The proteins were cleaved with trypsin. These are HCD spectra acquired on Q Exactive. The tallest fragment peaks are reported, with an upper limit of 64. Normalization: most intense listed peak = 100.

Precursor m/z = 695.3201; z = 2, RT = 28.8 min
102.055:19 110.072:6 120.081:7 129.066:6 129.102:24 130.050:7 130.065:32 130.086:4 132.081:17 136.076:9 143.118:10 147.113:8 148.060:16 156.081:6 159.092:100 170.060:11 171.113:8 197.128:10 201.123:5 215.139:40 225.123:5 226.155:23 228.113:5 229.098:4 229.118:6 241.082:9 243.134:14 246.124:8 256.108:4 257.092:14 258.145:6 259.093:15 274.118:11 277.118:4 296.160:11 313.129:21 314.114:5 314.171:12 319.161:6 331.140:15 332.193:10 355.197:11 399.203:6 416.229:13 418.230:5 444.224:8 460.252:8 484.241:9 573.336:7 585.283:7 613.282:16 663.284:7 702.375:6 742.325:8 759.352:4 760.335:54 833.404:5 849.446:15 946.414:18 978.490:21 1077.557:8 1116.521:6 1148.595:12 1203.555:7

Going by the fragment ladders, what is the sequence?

The 2+ precursor ion, m/z 695.3201, has neutral mass 1388.626 Da.

y ions: C-terminus first, starting mass water plus a proton (19.018):
y1 148.060: +129.042 = possibly E
y 663.284: +515.224 = an unresolved gap
y 760.335: +97.051 = P
y 946.414: +186.079 = W
y 1116.521: +170.107 = a mass that would fit A + V, or G + L/I
y 1203.555: +87.034 = S
Subtract the last y ion from the whole peptide (MH+): 186.08 = W

From the N-terminus, the b series, with one proton (1.007) as its origin:
b2 274.118: +273.111 = a mass that would fit C(+57.02) + L/I, or S + W
b3 331.140: +57.022 = G
b4 444.224: +113.084 = L/I

These steps get as far as WSGLWP<gap 515.224><gap 129.042>, leaving the gaps open. L = Leu or Ile.

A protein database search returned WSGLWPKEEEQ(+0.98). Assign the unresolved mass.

515.224 = KEEE (calculated 515.223)
129.042 = Q(+0.98) (calculated 129.043)
The whole peptide comes to 1388.625 Da, against 1388.626 measured.

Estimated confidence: very strong, 99%
Peak assignments: imm(E) = 102.055; y1-H2O = 130.050; y1 = 148.060; imm(W) = 159.092; a2 = 246.124; b2-H2O = 256.108; internal SGL = 258.145; y2-H2O = 259.093; b2 = 274.118; b3-H2O = 313.129; b3 = 331.140; internal PKE = 355.197; a4 = 416.229; b4 = 444.224; b8-NH3²⁺ = 484.241; b10-NH3²⁺ = 613.282; y5 = 663.284; y6-H2O = 742.325; y6 = 760.335; y7 = 946.414; y9 = 1116.521; y10 = 1203.555